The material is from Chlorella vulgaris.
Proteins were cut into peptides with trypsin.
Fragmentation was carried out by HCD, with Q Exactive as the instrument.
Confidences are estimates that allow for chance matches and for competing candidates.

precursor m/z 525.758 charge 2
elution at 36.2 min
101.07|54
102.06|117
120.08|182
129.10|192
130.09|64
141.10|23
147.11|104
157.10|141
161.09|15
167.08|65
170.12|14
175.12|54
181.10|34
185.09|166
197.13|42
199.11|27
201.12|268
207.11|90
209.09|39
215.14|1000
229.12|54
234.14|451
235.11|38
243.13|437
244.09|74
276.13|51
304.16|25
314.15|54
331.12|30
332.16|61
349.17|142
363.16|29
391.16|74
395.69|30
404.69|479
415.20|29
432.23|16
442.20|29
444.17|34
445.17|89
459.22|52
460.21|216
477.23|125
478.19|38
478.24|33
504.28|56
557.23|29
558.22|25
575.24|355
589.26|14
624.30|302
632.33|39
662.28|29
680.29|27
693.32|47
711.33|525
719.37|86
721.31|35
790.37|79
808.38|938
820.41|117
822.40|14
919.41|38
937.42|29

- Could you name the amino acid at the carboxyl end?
  Residue: lysine (K).

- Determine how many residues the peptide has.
  9 amino acid residues.

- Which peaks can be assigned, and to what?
  147.11,y1 +K
234.14,y2 +S
349.17,y3 +D
477.23,y4 +Q
624.30,y5 +F
711.33,y6 +S
808.38,y7 +P
404.69,y7(2+)
937.42,y8 +E
243.13,b2 +IE
129.10,y1-H2O
130.09,y1-NH3
459.22,y4-H2O
693.32,y6-H2O
790.37,y7-H2O
395.69,y7-H2O(2+)
919.41,y8-H2O
460.21,y8-H2O(2+)
215.14,a2
157.10,internal PS-CO
167.08,internal PS-H2O
185.09,internal PS
207.11,internal SF-CO
235.11,internal SF
244.09,internal QD
276.13,internal FQ
314.15,internal PSF-H2O
331.12,internal QDS
332.16,internal PSF
363.16,internal SFQ
391.16,internal FQD
478.19,internal SFQD
575.24,internal PSFQD
662.28,internal PSFQDS
101.07,Q immonium
102.06,E immonium
120.08,F immonium

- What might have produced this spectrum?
  - IEPSFQDSK (confidence 99%)

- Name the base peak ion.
  m/z 215.14 is due to a2, that is, the first 2 residues (IE), charge 1+, minus CO.

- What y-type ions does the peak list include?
  y1, y2, y3, y4, y5, y6, y7 and y8.

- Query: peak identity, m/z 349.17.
  The peak at m/z 349.17 is the ion y3, which here means the last 3 residues (DSK), charge 1+.

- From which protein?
  Uncharacterized protein (D9Q98_002204, A0A9D4TX62), residues 95 to 103.